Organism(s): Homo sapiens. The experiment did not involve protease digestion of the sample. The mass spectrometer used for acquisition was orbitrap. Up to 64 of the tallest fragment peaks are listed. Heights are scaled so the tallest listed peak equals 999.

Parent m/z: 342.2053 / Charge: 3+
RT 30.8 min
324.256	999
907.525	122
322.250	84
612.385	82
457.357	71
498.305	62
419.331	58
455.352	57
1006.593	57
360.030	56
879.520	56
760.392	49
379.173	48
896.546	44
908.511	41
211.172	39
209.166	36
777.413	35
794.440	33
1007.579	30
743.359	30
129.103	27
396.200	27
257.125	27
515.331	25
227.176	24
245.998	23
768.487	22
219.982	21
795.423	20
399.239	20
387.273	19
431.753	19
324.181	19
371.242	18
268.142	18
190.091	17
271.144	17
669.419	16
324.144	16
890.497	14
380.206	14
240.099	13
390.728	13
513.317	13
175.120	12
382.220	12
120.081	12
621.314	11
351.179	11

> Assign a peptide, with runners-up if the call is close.
QQRPQRLV 99%

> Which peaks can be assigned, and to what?
240.099 is b2-NH3; 257.125 is b2; 382.220 is internal QRP; 387.273 is y3; 396.200 is b3-NH3; 498.305 is y4-NH3; 515.331 is y4; 612.385 is y5; 621.314 is b5-NH3; 768.487 is y6; 777.413 is b6-NH3; 794.440 is b6; 879.520 is y7-NH3; 890.497 is b7-NH3; 896.546 is y7; 907.525 is b7

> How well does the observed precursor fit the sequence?
The computed m/z is 342.2052; the error is therefore +0.3 ppm.

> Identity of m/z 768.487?
m/z 768.487 corresponds to y6, i.e. the last 6 residues (RPQRLV), charge 1+.